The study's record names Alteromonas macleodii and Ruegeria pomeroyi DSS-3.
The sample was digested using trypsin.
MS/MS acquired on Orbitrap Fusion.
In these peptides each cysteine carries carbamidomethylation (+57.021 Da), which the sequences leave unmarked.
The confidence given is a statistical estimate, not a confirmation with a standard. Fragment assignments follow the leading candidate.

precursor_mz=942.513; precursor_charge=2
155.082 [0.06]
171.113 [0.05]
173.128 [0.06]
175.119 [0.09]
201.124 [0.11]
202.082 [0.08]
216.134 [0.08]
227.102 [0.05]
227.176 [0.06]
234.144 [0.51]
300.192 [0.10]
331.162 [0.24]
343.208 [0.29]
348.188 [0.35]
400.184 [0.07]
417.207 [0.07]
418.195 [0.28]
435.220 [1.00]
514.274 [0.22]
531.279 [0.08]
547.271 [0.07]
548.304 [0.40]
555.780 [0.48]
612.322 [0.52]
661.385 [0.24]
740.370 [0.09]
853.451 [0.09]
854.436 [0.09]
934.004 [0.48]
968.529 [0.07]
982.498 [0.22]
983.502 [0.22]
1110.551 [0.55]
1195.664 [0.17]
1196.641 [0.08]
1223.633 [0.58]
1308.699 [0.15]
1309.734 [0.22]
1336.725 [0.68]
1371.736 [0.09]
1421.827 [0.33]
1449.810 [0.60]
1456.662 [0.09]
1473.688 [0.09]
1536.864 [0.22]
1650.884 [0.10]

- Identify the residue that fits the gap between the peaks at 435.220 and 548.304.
  The gap comes to 113.084. The residue that fits is leucine or isoleucine (L/I), residue mass 113.084.

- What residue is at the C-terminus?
  Residue: lysine (K).

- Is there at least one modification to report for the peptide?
  Nope.

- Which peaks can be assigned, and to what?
  234.14 [y2 +SK], 348.19 [y3 +N], 435.22 [y4 +S], 548.30 [y5 +I], 661.39 [y6 +L], 514.27 [b5], 740.37 [b7 +PE], 853.45 [b8 +I], 982.50 [b9 +E], 1110.55 [b10 +Q], 555.78 [b10(2+)], 1223.63 [b11 +I], 612.32 [b11(2+)], 1336.73 [b12 +L], 1449.81 [b13 +I], 1650.88 [b15 +SN], 216.13 [y2-H2O], 331.16 [y3-NH3], 417.21 [y4-H2O], 418.20 [y4-NH3], 531.28 [y5-NH3], 547.27 [b10-NH3(2+)], 934.00 [p-NH3(2+)], 173.13 [int IS-CO], 201.12 [int IS], 202.08 [int SN], 227.10 [int PE], 227.18 [int IL], 983.50 [b9+i]

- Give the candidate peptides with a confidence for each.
  ANATRPEIEQILISNSK, probability 99%

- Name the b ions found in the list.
  b5, b7, b8, b9, b10, b11, b12, b13 and b15.

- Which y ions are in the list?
  y2, y3, y4, y5 and y6.

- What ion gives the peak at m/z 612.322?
  The m/z 612.322 peak is b11(2+), meaning the first 11 residues (ANATRPEIEQI), charge 2+.